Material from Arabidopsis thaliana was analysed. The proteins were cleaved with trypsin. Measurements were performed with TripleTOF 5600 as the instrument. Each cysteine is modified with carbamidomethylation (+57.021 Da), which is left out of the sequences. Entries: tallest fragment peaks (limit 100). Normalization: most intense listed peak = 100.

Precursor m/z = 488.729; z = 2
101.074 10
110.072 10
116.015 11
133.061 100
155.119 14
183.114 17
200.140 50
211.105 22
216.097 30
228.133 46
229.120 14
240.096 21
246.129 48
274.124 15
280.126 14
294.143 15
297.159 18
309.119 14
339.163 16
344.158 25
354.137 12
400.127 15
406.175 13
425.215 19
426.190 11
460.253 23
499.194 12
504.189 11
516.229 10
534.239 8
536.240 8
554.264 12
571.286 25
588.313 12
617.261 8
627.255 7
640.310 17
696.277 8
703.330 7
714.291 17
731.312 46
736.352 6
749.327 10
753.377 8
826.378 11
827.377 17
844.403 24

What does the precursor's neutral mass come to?
It comes to 975.443 Da, via (m/z − 1.00728) × 2.

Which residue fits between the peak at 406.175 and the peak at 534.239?
Here the gap is 128.064, a match for glutamine (Q) with its residue mass of 128.059.

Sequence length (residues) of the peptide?
Number of residues: 8.

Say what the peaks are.
m/z 133.061: y1
m/z 406.175: y3
m/z 534.239: y4
m/z 749.327: y6
m/z 228.133: b2
m/z 571.286: b5
m/z 731.312: b6
m/z 844.403: b7
m/z 229.120: y2-NH3
m/z 211.105: b2-NH3
m/z 297.159: b3-H2O
m/z 425.215: b4-H2O
m/z 554.264: b5-NH3
m/z 714.291: b6-NH3
m/z 826.378: b7-H2O
m/z 827.377: b7-NH3
m/z 200.140: a2
m/z 216.097: internal-SQ
m/z 246.129: internal-CL-CO
m/z 274.124: internal-CL
m/z 344.158: internal-SQQ
m/z 504.189: internal-SQQC

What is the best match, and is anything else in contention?
NLSQQCLN
Probability correct: 0.95

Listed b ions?
b2, b5, b6 and b7.

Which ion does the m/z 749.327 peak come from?
Ion y6 is the peak at m/z 749.327: the last 6 residues (SQQCLN), charge 1+.

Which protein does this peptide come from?
Transketolase-1, chloroplastic (TKL-1, Q8RWV0), residues 435 to 442 (other genes whose proteins hold it: 5).